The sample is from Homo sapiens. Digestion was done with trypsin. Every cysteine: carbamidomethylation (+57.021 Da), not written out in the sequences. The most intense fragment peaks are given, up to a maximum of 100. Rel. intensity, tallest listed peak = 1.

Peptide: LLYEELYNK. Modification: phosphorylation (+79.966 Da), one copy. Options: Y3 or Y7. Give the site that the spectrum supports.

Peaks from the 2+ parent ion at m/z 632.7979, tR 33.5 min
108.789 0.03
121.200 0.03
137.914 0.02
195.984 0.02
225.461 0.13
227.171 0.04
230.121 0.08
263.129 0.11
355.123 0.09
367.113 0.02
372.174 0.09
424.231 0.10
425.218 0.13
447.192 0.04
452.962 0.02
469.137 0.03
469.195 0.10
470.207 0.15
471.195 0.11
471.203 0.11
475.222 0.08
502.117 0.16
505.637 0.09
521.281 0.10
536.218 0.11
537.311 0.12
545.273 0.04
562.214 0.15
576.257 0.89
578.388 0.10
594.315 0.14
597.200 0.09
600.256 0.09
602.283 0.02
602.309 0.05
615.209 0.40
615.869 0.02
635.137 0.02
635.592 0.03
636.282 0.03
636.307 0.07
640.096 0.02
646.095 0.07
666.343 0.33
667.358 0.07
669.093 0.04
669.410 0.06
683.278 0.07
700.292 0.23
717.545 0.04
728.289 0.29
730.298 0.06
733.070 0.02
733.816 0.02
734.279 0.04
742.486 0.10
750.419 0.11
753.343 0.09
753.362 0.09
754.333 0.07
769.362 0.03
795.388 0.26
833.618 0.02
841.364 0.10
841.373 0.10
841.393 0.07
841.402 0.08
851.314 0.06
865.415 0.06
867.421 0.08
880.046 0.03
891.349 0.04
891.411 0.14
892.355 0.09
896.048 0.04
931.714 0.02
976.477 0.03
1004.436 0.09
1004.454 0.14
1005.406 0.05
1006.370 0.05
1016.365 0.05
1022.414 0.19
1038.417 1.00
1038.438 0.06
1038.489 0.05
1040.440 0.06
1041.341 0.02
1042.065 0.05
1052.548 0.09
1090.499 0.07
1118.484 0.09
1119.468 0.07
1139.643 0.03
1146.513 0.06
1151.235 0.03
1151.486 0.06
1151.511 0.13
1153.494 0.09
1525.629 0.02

For b3 at 470.207, y5 at 666.343 and y6 at 795.388, Y3 gives a match and placement on Y7 gives none. The modified residue is Y3: LLY[+79.9663]EELYNK.

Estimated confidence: almost certain, 99%
Matched peaks:
- 372.174: int. EEL
- 470.207: b3
- 537.311: y4
- 576.257: y8^2+
- 615.209: int. LY[+79.9663]EE
- 666.343: y5
- 700.292: a5
- 728.289: b5
- 795.388: y6
- 841.373: b6
- 1004.436: b7
- 1038.417: y7
- 1118.484: b8
- 1151.511: y8